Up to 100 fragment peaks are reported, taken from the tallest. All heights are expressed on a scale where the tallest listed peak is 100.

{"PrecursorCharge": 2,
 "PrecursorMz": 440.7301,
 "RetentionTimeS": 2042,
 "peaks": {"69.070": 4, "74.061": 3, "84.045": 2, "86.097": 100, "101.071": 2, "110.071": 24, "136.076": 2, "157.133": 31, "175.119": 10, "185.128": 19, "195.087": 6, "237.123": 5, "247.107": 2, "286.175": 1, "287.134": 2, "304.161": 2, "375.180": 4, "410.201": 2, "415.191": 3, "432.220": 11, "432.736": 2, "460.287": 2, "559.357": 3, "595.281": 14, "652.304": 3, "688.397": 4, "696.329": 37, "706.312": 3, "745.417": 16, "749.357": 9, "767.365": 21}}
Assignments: 175.119: y1; 304.161: y2; 432.220: y3; 595.281: y4; 696.329: y5; 767.365: y6; 185.128: b2; 286.175: b3; 287.134: y2-NH3; 415.191: y3-NH3; 749.357: y6-H2O; 375.180: y6-H2O++; 157.133: a2; 74.061: Imm-T; 84.045: Imm-E-H2O; 86.097: Imm-L/I; 101.071: Imm-Q; 136.076: Imm-Y
Peptide: IATYQER
Reliability: 0.99
Modifications: none | Chemical formula: C38H61N11O13 | Monoisotopic mass: 879.4450 Da | Mass error: +0.7 ppm | Bonds covered: 6 of 6 | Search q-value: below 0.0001

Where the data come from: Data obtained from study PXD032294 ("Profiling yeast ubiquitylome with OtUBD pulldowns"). The sample material stems from Saccharomyces cerevisiae. Sample conditions: material: whole cell lysate, affinity pulldown eluate; medium: YPD; time: mid-exponential phase. Digest: trypsin. Instrument = Q Exactive.